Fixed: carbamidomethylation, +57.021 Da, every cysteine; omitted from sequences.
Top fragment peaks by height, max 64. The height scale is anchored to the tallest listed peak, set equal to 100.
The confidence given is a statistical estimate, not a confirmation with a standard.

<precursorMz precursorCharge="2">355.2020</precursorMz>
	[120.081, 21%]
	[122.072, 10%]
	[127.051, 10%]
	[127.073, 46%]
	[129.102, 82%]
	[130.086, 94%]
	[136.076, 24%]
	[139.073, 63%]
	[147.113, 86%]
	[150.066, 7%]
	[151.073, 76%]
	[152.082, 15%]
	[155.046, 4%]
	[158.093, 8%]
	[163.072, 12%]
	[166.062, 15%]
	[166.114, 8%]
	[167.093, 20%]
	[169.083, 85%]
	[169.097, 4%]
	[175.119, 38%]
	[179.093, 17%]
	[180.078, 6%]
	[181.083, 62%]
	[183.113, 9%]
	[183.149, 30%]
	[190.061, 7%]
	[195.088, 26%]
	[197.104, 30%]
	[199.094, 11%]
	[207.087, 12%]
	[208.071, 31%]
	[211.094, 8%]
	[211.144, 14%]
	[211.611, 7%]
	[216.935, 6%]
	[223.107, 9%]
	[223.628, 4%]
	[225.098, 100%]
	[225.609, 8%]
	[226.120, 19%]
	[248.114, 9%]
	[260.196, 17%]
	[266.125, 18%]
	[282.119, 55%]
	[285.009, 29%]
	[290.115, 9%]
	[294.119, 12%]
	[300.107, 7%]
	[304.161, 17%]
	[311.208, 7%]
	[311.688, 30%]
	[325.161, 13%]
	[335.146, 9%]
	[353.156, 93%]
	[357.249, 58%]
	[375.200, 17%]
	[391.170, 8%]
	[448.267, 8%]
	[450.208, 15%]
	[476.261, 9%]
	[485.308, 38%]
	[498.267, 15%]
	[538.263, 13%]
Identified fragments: 129.102 = y1-H2O, 130.086 = y1-NH3, 147.113 = y1, 197.104 = a2, 207.087 = b2-H2O, 225.098 = b2, 225.609 = b5++, 226.120 = GAP internal, 260.196 = y2, 266.125 = HGA internal, 282.119 = b3, 311.688 = y6++, 325.161 = a4, 335.146 = b4-H2O, 353.156 = b4, 357.249 = y3, 450.208 = b5, 485.308 = y5
First choice: SHGAPLK - 0.99
PTMs: none
Elemental formula: C31H52N10O9
Precursor error: -3.4 ppm
Matched intensity: 47%
Cleavages seen: 6 of 6
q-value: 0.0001
Precursor neutral mass: 708.389 Da

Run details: The sample was taken from Mus musculus. Conditions of this sample: material: prostate; treatment: untreated; time: 8 weeks. Digestion: trypsin. Note that the data were acquired on Q Exactive with HCD fragmentation.